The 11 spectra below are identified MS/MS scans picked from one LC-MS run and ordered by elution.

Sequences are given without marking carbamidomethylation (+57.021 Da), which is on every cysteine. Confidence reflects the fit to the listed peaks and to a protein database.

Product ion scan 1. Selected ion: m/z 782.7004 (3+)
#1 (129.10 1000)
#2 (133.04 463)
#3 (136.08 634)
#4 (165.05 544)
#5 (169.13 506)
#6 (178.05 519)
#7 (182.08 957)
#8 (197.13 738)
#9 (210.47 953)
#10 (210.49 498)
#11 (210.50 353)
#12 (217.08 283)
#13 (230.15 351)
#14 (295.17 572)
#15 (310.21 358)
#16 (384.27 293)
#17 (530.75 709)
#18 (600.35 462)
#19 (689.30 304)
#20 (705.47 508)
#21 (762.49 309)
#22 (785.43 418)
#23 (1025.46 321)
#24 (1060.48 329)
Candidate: RKVSEGQCDTTDSCTKPVIY as its M+2 isotope
Confidence in the match: high, 90%
Monoisotopic mass: 2343.0835 Da
Bond coverage: 7 of 19
Peak assignments: 133.04 is immonium C(cam), 136.08 is immonium Y, 169.13 is internal PV-CO, 182.08 is y1, 197.13 is internal PV, 217.08 is internal SE, 230.15 is internal TK, 295.17 is y2, 310.21 is internal PVI, 384.27 is b3, 530.75 is b9++, 600.35 is b5, 689.30 is b12++, 785.43 is b7, 1025.46 is b18++, 1060.48 is b9

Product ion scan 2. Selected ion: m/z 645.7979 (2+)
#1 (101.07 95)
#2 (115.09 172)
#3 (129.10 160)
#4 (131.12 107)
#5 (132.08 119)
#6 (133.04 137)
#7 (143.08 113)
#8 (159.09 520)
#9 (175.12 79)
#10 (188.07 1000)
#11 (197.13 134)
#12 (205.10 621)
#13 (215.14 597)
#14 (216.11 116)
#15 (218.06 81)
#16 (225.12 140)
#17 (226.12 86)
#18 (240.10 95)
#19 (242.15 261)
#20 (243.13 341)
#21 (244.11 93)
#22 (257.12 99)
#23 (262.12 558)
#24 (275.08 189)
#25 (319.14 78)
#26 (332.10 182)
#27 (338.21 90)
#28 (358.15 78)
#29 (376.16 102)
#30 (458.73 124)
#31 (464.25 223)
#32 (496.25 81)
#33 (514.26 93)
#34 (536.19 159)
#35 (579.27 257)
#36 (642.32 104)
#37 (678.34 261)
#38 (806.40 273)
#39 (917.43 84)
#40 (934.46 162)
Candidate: AANKEQICGGGW
Confidence in the match: very high, 99%
Monoisotopic mass: 1289.5823 Da
Precursor error: -0.8 ppm
Bond coverage: 9 of 11
Peak assignments: 101.07 is immonium Q, 115.09 is a2, 133.04 is immonium C(cam), 143.08 is b2, 159.09 is immonium W, 205.10 is y1, 240.10 is b3-NH3, 244.11 is y2-H2O, 257.12 is b3, 262.12 is y2, 275.08 is internal CGG, 319.14 is y3, 332.10 is internal CGGG, 358.15 is y4-H2O, 376.16 is y4, 496.25 is b5-H2O, 514.26 is b5, 536.19 is y5, 642.32 is b6

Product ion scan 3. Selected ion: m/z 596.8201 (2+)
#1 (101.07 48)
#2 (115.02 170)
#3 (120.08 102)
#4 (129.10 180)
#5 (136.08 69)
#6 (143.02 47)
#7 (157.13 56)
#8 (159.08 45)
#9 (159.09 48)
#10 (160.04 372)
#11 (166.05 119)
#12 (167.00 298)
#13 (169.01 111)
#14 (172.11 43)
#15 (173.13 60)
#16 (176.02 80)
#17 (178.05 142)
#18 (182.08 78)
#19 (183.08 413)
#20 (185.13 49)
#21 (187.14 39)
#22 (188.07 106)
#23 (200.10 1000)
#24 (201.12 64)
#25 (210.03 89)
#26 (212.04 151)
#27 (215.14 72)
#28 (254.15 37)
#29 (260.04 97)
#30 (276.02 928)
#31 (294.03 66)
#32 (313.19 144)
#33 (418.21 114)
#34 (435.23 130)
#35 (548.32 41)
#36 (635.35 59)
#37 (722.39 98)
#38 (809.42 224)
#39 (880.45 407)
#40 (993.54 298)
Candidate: AQIASSSLPRY
Confidence in the match: very high, 99%
Monoisotopic mass: 1191.6248 Da
Precursor error: +0.7 ppm
Bond coverage: 8 of 10
Peak assignments: 101.07 is immonium Q, 136.08 is immonium Y, 157.13 is internal IA-CO, 159.08 is internal AS, 172.11 is a2, 173.13 is internal SL-CO, 182.08 is y1, 183.08 is b2-NH3, 185.13 is internal IA, 200.10 is b2, 201.12 is internal SL, 313.19 is b3, 418.21 is y3-NH3, 435.23 is y3, 548.32 is y4, 635.35 is y5, 722.39 is y6, 809.42 is y7, 880.45 is y8, 993.54 is y9

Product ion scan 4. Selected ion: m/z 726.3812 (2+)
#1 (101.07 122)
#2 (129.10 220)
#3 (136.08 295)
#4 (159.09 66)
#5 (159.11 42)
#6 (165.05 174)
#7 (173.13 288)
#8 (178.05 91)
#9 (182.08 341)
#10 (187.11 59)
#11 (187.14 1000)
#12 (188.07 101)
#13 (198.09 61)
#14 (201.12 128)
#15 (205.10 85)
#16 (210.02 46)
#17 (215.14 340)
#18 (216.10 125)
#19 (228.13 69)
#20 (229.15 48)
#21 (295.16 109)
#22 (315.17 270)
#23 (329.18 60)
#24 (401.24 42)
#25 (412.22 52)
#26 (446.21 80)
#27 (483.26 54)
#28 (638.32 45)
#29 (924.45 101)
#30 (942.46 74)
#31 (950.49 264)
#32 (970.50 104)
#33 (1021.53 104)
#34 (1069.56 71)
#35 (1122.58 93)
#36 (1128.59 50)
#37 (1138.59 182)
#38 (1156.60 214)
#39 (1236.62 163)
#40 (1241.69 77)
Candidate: TLNTAPRSEVSIY as its M+1 isotope
Confidence in the match: very high, 99%
Monoisotopic mass: 1449.7464 Da
Bond coverage: 8 of 12
Peak assignments: 136.08 is immonium Y, 159.11 is internal VS-CO, 173.13 is internal SI-CO, 182.08 is y1, 187.11 is internal VS, 187.14 is a2, 198.09 is internal NT-H2O, 201.12 is internal SI, 215.14 is b2, 216.10 is internal NT, 228.13 is internal LN, 295.16 is y2, 329.18 is b3, 412.22 is b4-H2O, 483.26 is b5-H2O, 950.49 is y8, 970.50 is b9, 1021.53 is y9, 1069.56 is b10, 1122.58 is y10, 1128.59 is a11, 1138.59 is b11-H2O, 1156.60 is b11, 1236.62 is y11

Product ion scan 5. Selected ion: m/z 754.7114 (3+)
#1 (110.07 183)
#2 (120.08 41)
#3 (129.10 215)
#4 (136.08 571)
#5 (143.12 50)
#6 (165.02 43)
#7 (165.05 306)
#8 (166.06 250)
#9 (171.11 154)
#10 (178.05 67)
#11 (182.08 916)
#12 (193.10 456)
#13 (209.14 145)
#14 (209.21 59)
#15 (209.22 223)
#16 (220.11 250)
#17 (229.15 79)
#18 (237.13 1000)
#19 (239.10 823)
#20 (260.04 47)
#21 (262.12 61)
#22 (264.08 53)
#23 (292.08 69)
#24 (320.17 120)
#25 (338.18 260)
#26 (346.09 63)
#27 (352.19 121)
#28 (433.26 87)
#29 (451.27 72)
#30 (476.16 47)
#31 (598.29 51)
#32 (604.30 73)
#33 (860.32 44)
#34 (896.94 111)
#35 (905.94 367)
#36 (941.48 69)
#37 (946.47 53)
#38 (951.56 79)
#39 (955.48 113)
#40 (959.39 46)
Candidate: VHTISKTAIKDAAEDDDVIGY as its M+1 isotope
Confidence in the match: high, 90%
Monoisotopic mass: 2260.1223 Da
Bond coverage: 8 of 20
Peak assignments: 110.07 is immonium H, 136.08 is immonium Y, 143.12 is internal IG-CO, 171.11 is internal IG, 182.08 is y1, 209.14 is a2, 237.13 is b2, 239.10 is y2, 320.17 is b3-H2O, 338.18 is b3, 346.09 is internal DDD, 352.19 is y3, 433.26 is b4-H2O, 451.27 is b4, 896.94 is b17-H2O++, 905.94 is b17++, 946.47 is b18-H2O++, 951.56 is b9, 955.48 is b18++

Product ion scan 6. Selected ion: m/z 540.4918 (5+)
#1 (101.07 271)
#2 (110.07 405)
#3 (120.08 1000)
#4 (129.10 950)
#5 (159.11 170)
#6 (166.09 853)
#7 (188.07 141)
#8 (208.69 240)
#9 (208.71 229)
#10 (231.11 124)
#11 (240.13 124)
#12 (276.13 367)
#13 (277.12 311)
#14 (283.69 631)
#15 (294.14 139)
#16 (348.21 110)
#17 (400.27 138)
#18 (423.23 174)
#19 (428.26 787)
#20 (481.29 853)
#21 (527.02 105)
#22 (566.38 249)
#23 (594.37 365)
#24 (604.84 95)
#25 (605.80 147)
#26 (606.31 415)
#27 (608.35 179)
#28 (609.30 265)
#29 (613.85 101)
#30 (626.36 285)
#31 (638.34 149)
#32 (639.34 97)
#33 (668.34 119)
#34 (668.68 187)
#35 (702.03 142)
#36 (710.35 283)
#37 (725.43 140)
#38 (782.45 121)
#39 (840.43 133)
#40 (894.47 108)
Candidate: LRGPGITSVHEQLVKDEKTGETRF as its M+1 isotope
Confidence in the match: very high, 99%
Monoisotopic mass: 2696.4246 Da
Bond coverage: 12 of 23
Peak assignments: 101.07 is immonium Q, 110.07 is immonium H, 120.08 is immonium F, 166.09 is y1, 348.21 is b7++, 423.23 is y3, 481.29 is b5, 566.38 is a6, 594.37 is b6, 605.80 is y10++, 606.31 is y15+++, 609.30 is y5, 638.34 is b12++, 639.34 is y16+++, 668.34 is y17+++, 668.68 is y17+++ isotope, 702.03 is y18+++, 710.35 is y6, 782.45 is b8, 840.43 is y14++

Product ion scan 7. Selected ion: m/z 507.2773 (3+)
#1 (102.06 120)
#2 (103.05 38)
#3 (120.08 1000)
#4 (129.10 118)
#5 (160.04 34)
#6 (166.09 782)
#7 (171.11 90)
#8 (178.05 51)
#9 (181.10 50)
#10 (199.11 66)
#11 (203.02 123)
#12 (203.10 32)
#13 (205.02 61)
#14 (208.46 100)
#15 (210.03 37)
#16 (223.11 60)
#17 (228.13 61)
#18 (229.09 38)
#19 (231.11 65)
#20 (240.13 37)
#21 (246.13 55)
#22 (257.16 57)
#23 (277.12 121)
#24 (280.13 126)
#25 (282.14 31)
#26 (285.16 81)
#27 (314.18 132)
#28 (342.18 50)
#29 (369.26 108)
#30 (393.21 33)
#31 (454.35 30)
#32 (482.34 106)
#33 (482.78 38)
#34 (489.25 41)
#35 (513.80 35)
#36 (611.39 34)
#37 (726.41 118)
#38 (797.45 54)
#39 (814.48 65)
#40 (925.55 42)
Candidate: RIVLEDAKTPTEF as its M+1 isotope
Confidence in the match: very high, 99%
Monoisotopic mass: 1517.8090 Da
Bond coverage: 8 of 12
Peak assignments: 102.06 is immonium E, 120.08 is immonium F, 166.09 is y1, 171.11 is internal TP-CO, 181.10 is internal TP-H2O, 199.11 is internal TP, 277.12 is y2-H2O, 369.26 is b3, 454.35 is a4, 482.34 is b4, 513.80 is b9++, 611.39 is b5, 726.41 is b6, 797.45 is b7, 925.55 is b8

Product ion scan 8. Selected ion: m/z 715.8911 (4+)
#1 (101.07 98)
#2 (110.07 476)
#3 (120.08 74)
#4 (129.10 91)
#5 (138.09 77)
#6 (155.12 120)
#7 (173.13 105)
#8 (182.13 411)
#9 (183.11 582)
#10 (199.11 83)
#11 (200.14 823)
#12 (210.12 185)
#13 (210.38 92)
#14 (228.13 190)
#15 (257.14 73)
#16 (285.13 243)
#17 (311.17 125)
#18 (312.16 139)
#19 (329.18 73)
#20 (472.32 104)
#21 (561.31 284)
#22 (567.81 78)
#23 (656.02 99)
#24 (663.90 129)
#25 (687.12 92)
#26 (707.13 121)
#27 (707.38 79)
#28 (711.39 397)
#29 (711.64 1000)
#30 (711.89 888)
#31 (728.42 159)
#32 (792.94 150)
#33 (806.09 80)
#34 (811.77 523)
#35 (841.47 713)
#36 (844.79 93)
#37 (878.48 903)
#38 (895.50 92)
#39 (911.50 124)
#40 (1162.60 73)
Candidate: QVTVPVRDFHPEEVTVRQVGDRVVV
Confidence in the match: high, 90%
Monoisotopic mass: 2859.5355 Da
Precursor error: -0.1 ppm
Bond coverage: 10 of 24
Peak assignments: 101.07 is a1, 110.07 is immonium H, 120.08 is immonium F, 200.14 is a2, 210.12 is b2-H2O, 228.13 is b2, 257.14 is internal FH-CO, 285.13 is internal FH, 311.17 is b3-H2O, 312.16 is b3-NH3, 329.18 is b3, 472.32 is y4, 561.31 is y15+++, 656.02 is y17+++, 663.90 is y12++, 711.39 is parent-H2O++++, 711.64 is parent-NH3++++, 711.89 is parent-NH3++++ isotope, 728.42 is y13++, 792.94 is y14++, 811.77 is y21+++, 841.47 is y15++, 844.79 is y22+++, 878.48 is y23+++, 895.50 is b8, 911.50 is y24+++, 1162.60 is b10-NH3

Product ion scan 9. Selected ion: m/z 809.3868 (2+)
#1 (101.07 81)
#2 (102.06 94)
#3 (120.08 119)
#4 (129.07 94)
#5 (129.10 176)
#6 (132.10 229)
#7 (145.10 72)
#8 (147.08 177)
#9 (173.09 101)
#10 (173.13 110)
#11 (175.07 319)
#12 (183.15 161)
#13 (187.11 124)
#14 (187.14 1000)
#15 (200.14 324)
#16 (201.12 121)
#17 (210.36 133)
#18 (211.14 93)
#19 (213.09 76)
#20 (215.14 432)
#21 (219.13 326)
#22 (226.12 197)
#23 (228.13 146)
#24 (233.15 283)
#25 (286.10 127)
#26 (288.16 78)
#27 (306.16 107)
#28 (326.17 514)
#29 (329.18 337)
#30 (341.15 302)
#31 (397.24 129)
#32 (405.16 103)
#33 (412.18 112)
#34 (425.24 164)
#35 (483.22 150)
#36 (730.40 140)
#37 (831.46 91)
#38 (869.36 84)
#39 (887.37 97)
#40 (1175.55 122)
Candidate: SSETPQDAAPIDVSSL as its M+1 isotope
Confidence in the match: high, 90%
Monoisotopic mass: 1615.7577 Da
Bond coverage: 6 of 15
Peak assignments: 101.07 is immonium Q, 102.06 is immonium E, 132.10 is y1, 147.08 is a2, 175.07 is b2, 201.12 is y2-H2O, 219.13 is y2, 286.10 is b3-H2O, 288.16 is y3-H2O, 306.16 is y3, 326.17 is internal PID, 341.15 is internal PQD, 405.16 is b4, 412.18 is internal PQDA, 425.24 is internal PIDV, 483.22 is internal PQDAA, 730.40 is y7, 869.36 is b9-H2O, 887.37 is b9

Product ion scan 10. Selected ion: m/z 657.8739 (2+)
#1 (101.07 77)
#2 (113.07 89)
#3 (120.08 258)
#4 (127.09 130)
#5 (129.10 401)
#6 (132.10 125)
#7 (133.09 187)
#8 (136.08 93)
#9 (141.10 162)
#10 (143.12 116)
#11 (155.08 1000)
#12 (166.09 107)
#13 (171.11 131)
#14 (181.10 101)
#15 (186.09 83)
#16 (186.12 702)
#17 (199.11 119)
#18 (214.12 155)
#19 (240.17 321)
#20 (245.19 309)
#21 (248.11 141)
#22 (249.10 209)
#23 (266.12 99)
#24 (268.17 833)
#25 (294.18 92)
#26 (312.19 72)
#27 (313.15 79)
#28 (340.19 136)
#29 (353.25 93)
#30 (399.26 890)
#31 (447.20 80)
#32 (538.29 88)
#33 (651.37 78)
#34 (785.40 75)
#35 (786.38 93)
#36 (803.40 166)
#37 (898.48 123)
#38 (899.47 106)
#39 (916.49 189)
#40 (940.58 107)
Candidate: QHPTPEILPGLL
Confidence in the match: high, 90%
Monoisotopic mass: 1313.7343 Da
Precursor error: -0.8 ppm
Bond coverage: 5 of 11
Peak assignments: 101.07 is a1, 132.10 is y1, 245.19 is y2, 248.11 is b2-H2O, 249.10 is b2-NH3, 266.12 is b2, 268.17 is internal LPG, 340.19 is internal PEI, 399.26 is y4, 447.20 is b4-NH3, 538.29 is internal PTPEI, 651.37 is internal PTPEIL, 785.40 is b7-H2O, 786.38 is b7-NH3, 803.40 is b7, 898.48 is b8-H2O, 899.47 is b8-NH3, 916.49 is b8

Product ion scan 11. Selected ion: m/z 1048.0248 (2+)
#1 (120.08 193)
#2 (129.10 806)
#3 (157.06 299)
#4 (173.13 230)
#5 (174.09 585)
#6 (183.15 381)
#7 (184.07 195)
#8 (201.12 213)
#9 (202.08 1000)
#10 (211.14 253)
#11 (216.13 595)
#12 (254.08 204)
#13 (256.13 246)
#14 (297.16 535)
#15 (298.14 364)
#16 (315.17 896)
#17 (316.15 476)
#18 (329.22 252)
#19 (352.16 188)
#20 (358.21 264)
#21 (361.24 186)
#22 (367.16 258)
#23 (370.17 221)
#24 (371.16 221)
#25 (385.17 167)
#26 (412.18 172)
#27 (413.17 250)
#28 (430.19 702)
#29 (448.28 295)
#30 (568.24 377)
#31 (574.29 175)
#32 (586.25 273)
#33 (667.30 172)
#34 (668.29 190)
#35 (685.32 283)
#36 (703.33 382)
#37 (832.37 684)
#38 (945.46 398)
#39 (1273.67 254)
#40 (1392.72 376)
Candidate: NSLDSSVPIFSEEEISKIT
Confidence in the match: high, 90%
Monoisotopic mass: 2094.0368 Da
Precursor error: -0.9 ppm
Bond coverage: 6 of 18
Peak assignments: 120.08 is immonium F, 173.13 is internal SL-CO, 174.09 is a2, 183.15 is internal PI-CO, 184.07 is b2-H2O, 201.12 is internal SL, 202.08 is b2, 211.14 is internal PI, 216.13 is internal SK, 297.16 is b3-H2O, 298.14 is b3-NH3, 315.17 is b3, 316.15 is internal SLD, 329.22 is internal ISK, 358.21 is internal PIF, 361.24 is y3, 412.18 is b4-H2O, 413.17 is b4-NH3, 430.19 is b4, 448.28 is y4, 574.29 is internal PIFSE, 586.25 is b6-H2O, 685.32 is b7-H2O, 703.33 is b7, 1392.72 is y12

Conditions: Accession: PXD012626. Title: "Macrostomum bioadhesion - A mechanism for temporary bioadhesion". This one is from Macrostomum lignano. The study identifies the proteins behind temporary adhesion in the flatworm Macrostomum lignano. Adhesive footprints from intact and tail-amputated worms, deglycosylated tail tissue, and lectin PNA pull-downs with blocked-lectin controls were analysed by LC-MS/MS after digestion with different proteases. Experimental condition: strain: DV1; material: adhesive footprints. The protease used was chymotrypsin. The fragmentation method was HCD, and the measurements were made on Q Exactive.